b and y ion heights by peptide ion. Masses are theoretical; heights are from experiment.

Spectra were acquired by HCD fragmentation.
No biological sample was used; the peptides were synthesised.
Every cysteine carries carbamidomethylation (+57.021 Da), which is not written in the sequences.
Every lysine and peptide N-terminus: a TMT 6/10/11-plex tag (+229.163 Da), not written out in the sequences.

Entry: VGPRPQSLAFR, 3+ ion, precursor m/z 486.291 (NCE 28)
175.119 53 <y1>, 320.211 76 <b4(2+)>, 329.239 18 <b1>, 386.260 23 <b2>, 393.224 10 <y3>, 409.730 32 <y7(2+)>,
432.766 3 <b6(2+)>, 476.282 19 <b7(2+)>, 483.313 8 <b3>, 506.309 9 <y4>, 532.824 20 <b8(2+)>, 564.817 31 <y10(2+)>,
568.343 100 <b9(2+)>, 593.341 21 <y5>, 641.877 68 <b10(2+)>, 721.399 6 <y6>, 818.452 32 <y7>

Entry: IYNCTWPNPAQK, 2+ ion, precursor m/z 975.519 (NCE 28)
343.254 37 <b1>, 376.276 35 <y1>, 504.334 21 <y2>, 506.318 21 <b2>, 575.371 4 <y3>, 620.361 15 <b3>,
672.424 56 <y4>, 780.391 12 <b4>, 786.467 7 <y5>, 881.439 30 <b5>, 883.520 100 <y6>, 1067.518 42 <b6>,
1069.599 16 <y7>, 1170.647 6 <y8>, 1278.614 12 <b8>, 1330.677 3 <y9>, 1444.720 3 <y10>, 1446.704 3 <b10>,
1574.762 3 <b11>, 1607.784 4 <y11>

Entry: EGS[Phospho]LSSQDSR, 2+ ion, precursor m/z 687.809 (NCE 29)
175.119 5 <y1>, 262.151 100 <y2>, 359.213 9 <b1>, 377.178 3 <y3>, 416.234 3 <b2>, 505.237 2 <y4>,
583.233 3 <b3>, 592.269 7 <y5>, 679.301 52 <y6>, 783.349 3 <b5>, 792.385 16 <y7>, 1113.466 27 <b8>

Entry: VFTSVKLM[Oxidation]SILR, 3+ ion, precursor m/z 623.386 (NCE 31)
175.119 100 <y1>, 288.203 5 <y2>, 329.239 47 <b1>, 401.287 5 <y3>, 476.307 9 <b2>, 488.319 7 <y4>,
553.352 5 <y7(2+)>, 560.860 51 <b6(2+)>, 577.355 12 <b3>, 617.402 79 <b7(2+)>, 646.402 12 <y9(2+)>, 664.387 9 <b4>,
690.920 21 <b8(2+)>, 696.926 14 <y10(2+)>, 734.436 26 <b9(2+)>, 748.439 5 <y6>, 763.455 5 <b5>, 770.460 58 <y11(2+)>,
790.978 49 <b10(2+)>, 847.520 65 <b11(2+)>

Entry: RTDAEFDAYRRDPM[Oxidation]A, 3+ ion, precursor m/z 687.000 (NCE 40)
237.090 18 <y2>, 244.163 2 <b2(2+)>, 301.677 100 <b3(2+)>, 303.139 2 <y5(2+)>, 334.143 43 <y3>, 337.195 5 <b4(2+)>,
386.271 14 <b1>, 401.716 29 <b5(2+)>, 462.721 24 <y7(2+)>, 475.251 8 <b6(2+)>, 487.319 4 <b2>, 498.240 16 <y8(2+)>,
532.764 63 <b7(2+)>, 568.283 18 <b8(2+)>, 602.346 47 <b3>, 649.814 8 <b9(2+)>, 673.383 6 <b4>, 727.865 17 <b10(2+)>,
802.426 20 <b5>, 1064.521 51 <b7>

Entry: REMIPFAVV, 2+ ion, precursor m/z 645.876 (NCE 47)
118.086 5 <y1>, 217.155 10 <y2>, 288.192 6 <y3>, 380.223 34 <b4(2+)>, 386.271 15 <b1>, 428.749 100 <b5(2+)>,
502.283 29 <b6(2+)>, 515.314 13 <b2>, 532.313 3 <y5>, 537.802 5 <b7(2+)>, 646.354 33 <b3>, 759.438 36 <b4>,
856.491 4 <b5>, 1003.560 14 <b6>, 1074.597 4 <b7>

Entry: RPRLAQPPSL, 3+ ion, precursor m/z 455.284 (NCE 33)
132.102 10 <y1>, 316.187 6 <y3>, 386.271 1 <b1>, 412.277 5 <b5(2+)>, 413.239 13 <y4>, 476.306 100 <b6(2+)>,
524.833 6 <b7(2+)>, 573.359 1 <b8(2+)>, 616.875 19 <b9(2+)>

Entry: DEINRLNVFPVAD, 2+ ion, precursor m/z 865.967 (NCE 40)
134.045 5 <y1>, 205.082 14 <y2>, 345.197 58 <b1>, 401.203 32 <y4>, 474.240 58 <b2>, 485.780 9 <b6(2+)>,
542.801 100 <b7(2+)>, 587.324 44 <b3>, 592.335 62 <b8(2+)>, 665.869 58 <b9(2+)>, 701.367 26 <b4>, 714.396 41 <b10(2+)>,
763.930 17 <b11(2+)>, 1084.595 14 <b7>, 1330.732 11 <b9>, 1386.738 9 <y12>

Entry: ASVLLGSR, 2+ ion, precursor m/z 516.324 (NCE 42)
175.119 76 <y1>, 262.151 9 <y2>, 301.207 28 <b1>, 319.172 14 <y3>, 388.239 54 <b2>, 432.257 12 <y4>,
487.308 100 <b3>, 545.341 10 <y5>, 600.392 86 <b4>, 644.409 6 <y6>, 713.476 13 <b5>, 731.441 17 <y7>,
770.497 8 <b6>

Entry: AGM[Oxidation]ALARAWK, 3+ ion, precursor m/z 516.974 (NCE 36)
281.681 8 <y2(2+)>, 301.207 23 <b1>, 317.200 2 <y3(2+)>, 358.229 14 <b2>, 376.276 97 <y1>, 395.250 9 <y4(2+)>,
430.769 10 <y5(2+)>, 458.765 19 <b7(2+)>, 487.311 74 <y6(2+)>, 494.284 6 <b8(2+)>, 505.264 16 <b3>, 522.829 85 <y7(2+)>,
562.355 89 <y2>, 576.301 44 <b4>, 624.858 5 <y9(2+)>, 633.392 100 <y3>, 689.385 26 <b5>, 760.422 6 <b6>,
860.530 2 <y5>

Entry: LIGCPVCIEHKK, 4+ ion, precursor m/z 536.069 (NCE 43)
290.869 3 <y3(3+)>, 343.254 53 <b1>, 367.270 17 <y2(2+)>, 376.276 41 <y1>, 435.800 42 <y3(2+)>, 456.338 42 <b2>,
457.944 2 <y7(3+)>, 500.321 41 <y4(2+)>, 513.360 65 <b3>, 556.863 31 <y5(2+)>, 636.879 66 <y6(2+)>, 673.390 100 <b4>,
686.413 13 <y7(2+)>, 733.534 5 <y2>, 734.939 8 <y8(2+)>, 869.512 5 <b6>, 999.635 3 <y4>